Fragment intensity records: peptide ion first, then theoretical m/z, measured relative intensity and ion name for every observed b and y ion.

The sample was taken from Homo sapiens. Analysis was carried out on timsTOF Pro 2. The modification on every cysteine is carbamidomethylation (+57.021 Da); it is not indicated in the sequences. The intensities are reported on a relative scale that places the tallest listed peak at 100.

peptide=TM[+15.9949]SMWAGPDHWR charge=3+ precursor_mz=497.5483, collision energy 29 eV
249.090 51 b2
336.122 37 b3
355.672 77 y5++
361.198 32 y2
384.183 50 y6++
419.701 49 y7++
467.163 74 b4
498.257 69 y3
512.741 42 y8++
613.284 54 y4
621.777 43 y10++
653.242 47 b5
710.337 42 y5
767.358 100 y6
838.395 97 y7
1024.475 25 y8

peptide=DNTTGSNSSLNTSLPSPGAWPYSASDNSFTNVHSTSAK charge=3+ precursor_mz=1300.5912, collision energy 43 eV
690.269 81 b7
864.333 37 b9
956.937 38 y18++
1049.977 100 y19++
1206.049 62 y23++
1392.624 95 b14
1562.236 64 y30++

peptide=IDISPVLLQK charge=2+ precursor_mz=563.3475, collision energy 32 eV
229.118 64 b2
342.202 34 b3
388.255 42 y3
429.234 21 b4
501.340 56 y4
600.408 26 y5
625.356 27 b6
697.461 100 y6
738.440 38 b7
784.493 80 y7
897.577 17 y8
1012.604 60 y9

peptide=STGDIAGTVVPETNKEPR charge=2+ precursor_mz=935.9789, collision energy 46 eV
272.172 55 y2
361.135 88 b4
401.214 34 y3
474.219 69 b5
529.309 43 y4
545.257 35 b6
643.352 50 y5
703.326 100 b8
744.400 31 y6
802.394 25 b9
873.442 63 y7
901.463 10 b10
970.495 47 y8
1069.564 58 y9
1168.632 39 y10
1326.701 29 y12
1397.738 28 y13

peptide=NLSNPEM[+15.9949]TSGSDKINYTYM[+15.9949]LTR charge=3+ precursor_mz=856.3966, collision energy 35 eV
429.209 100 b4
745.843 59 b14++
800.397 46 y6
903.388 65 b8
963.460 14 y7
1069.990 96 y18++
1127.012 17 y19++
1170.528 67 y20++
1190.587 40 y9

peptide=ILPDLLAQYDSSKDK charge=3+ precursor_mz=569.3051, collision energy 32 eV
439.255 56 b4
477.267 59 y4
564.299 35 y5
740.370 100 y13++
842.389 77 y7
1041.485 100 y9
1154.569 60 y10

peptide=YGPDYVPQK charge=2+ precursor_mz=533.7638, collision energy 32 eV
372.224 100 y3
433.172 90 b4
471.293 63 y4
634.356 69 y5
749.383 55 y6
846.436 45 y7
903.457 60 y8